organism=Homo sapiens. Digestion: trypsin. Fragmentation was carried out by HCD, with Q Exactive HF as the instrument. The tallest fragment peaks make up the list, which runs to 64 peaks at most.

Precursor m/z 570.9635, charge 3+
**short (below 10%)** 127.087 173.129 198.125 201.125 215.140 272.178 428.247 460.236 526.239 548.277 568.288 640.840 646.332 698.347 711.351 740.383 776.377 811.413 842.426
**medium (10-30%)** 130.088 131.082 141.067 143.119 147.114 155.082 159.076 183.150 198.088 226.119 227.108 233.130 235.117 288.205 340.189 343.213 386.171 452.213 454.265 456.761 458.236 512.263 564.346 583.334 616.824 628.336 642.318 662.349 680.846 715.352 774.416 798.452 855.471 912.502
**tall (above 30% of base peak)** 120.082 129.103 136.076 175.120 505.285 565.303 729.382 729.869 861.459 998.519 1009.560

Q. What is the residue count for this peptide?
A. A total of 16 residues.

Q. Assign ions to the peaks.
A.
| m/z | ion |
|---|---|
| 175.120 | y1 +R |
| 288.205 | y2 +L |
| 564.346 | y4 +YI |
| 798.452 | y6 +PH |
| 855.471 | y7 +G |
| 428.247 | y7 2+ |
| 912.502 | y8 +G |
| 456.761 | y8 2+ |
| 1009.560 | y9 +P |
| 505.285 | y9 2+ |
| 583.334 | y10 2+ +K[Formyl] |
| 640.840 | y11 2+ +D |
| 159.076 | b2 +AS |
| 811.413 | y15-H2O 2+ |
| 141.067 | b2-H2O |
| 198.088 | b3-H2O |
| 131.082 | a2 |
| 136.076 | imm Y |

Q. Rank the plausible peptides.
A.
1. ASGTNDK[Formyl]PGGPHYILR [90%]

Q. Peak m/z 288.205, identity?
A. It is y2 at m/z 288.205: the last 2 residues (LR), charge 1+.

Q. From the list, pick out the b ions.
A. b2.

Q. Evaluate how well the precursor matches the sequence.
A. Computed m/z 570.9568, giving +11.8 ppm error.